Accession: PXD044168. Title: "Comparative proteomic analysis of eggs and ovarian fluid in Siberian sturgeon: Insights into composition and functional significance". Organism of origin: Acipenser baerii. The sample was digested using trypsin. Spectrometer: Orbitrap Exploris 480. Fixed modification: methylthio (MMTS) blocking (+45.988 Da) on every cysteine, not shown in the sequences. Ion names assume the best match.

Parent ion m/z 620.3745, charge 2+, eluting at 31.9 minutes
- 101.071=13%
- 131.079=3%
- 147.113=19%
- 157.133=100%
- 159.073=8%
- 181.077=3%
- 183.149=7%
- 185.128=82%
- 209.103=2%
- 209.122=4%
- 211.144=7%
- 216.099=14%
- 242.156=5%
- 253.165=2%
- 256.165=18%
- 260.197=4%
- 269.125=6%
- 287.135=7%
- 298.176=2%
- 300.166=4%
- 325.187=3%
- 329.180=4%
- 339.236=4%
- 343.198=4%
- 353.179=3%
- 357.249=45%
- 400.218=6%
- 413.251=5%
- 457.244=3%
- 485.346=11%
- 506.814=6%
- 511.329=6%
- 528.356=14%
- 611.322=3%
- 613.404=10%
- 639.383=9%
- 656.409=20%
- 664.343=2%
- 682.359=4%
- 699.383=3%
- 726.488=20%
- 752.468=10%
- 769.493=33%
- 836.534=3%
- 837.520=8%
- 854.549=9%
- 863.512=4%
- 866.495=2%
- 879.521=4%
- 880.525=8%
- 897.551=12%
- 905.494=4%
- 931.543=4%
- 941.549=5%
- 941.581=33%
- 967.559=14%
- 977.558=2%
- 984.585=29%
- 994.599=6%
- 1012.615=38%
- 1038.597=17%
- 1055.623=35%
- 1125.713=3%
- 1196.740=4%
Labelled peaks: y(1) +K 147.11; y(2) +I 260.20; y(3) +P 357.25; y(4) +K(carb) 528.36; y(5) +Q 656.41; y(6) +L 769.49; y(7) +Q 897.55; y(8) +S 984.59; y(9) +A 1055.62; b(2) +AL 185.13; b(3) +A 256.17; b(4) +S 343.20; y(4)-17 511.33; y(5)-17 639.38; y(6)-17 752.47; y(7)-17 880.53; y(8)-17 967.56; y(9)-17 1038.60; b(4)-18 325.19; a(2) 157.13; internal PI-28 183.15; internal PI 211.14; internal SQ 216.10; internal ASQ-18 269.13; internal ASQ 287.14; internal QK(carb) 300.17; internal SQL 329.18; internal LASQ 400.22; internal LQK(carb) 413.25; internal SQLQ 457.24; immonium Q 101.07
Suggested sequence: ALASQLQK(carb)PIK - 90%
Formula: C55H98N16O16 | Theoretical neutral mass: 1238.7347 Da | Precursor mass error: -0.2 ppm | Explained intensity: 71% | Backbone bonds with an ion: 9 of 10 | Precursor neutral mass: 1238.734 Da